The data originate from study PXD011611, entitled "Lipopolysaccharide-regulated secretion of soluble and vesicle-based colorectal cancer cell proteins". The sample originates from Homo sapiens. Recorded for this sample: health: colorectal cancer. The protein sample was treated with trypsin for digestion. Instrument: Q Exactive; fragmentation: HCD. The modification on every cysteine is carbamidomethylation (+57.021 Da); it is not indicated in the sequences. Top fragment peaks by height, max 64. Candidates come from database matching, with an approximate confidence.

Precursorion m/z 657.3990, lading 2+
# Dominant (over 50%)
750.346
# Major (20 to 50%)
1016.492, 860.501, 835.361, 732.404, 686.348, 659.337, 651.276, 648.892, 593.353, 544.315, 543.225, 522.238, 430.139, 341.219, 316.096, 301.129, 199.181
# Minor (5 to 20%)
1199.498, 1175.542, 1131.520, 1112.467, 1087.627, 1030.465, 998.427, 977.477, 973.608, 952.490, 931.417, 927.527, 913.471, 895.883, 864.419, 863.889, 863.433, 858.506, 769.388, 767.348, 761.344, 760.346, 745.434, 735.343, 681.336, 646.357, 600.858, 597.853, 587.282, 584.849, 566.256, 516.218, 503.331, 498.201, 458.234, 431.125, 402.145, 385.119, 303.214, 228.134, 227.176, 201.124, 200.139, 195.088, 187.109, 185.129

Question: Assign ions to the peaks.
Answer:
- 303.21: y2
- 503.33: y4
- 732.40: y6
- 860.50: y7
- 1087.63: y9
- 544.32: y9(2+)
- 600.86: y10(2+)
- 227.18: b2
- 341.22: b3
- 199.18: a2
- 648.89: parent-NH3(2+)

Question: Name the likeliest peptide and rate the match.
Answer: LLNLKNDSLRK
Est. probability: 99%
Likely interfering peptide: ISNYGWDQSDK, charge 2, m/z 656.79; its peaks: b2 201.12, y7 835.36, y8 998.43, y9 1112.47, y10 1199.50